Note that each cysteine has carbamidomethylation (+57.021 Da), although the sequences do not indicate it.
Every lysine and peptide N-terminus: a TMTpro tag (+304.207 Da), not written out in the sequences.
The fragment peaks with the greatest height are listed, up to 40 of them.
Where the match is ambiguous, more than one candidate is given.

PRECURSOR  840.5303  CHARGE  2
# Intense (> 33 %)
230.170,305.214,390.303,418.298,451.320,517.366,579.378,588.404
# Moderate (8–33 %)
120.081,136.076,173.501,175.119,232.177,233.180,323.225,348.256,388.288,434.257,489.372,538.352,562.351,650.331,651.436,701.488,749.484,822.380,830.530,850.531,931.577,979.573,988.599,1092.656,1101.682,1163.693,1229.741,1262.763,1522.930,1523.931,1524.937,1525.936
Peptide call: LVALETGIQK
Conf.: confident
Monoisotopic mass: 1679.0479 Da
Error: -1.1 ppm
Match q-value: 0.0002
Protein's organism: Rattus norvegicus
Precursor neutral mass: 1679.046 Da
Fragment ions: [(305.214, "intact tag"), (390.303, "a1"), (418.298, "b1"), (451.320, "y1"), (489.372, "a2"), (517.366, "b2"), (562.351, "y2-NH3"), (579.378, "y2"), (588.404, "b3"), (701.488, "b4"), (749.484, "y4"), (830.530, "b5"), (850.531, "y5"), (931.577, "b6"), (979.573, "y6"), (988.599, "b7"), (1092.656, "y7"), (1101.682, "b8"), (1163.693, "y8"), (1229.741, "b9"), (1262.763, "y9")]

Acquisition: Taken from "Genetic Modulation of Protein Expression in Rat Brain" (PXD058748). The sample was sourced from Rattus norvegicus. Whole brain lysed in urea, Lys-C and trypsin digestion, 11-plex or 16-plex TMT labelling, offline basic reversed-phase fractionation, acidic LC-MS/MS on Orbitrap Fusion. Protease used: trypsin. Fragmentation by HCD; spectra measured on Orbitrap Fusion.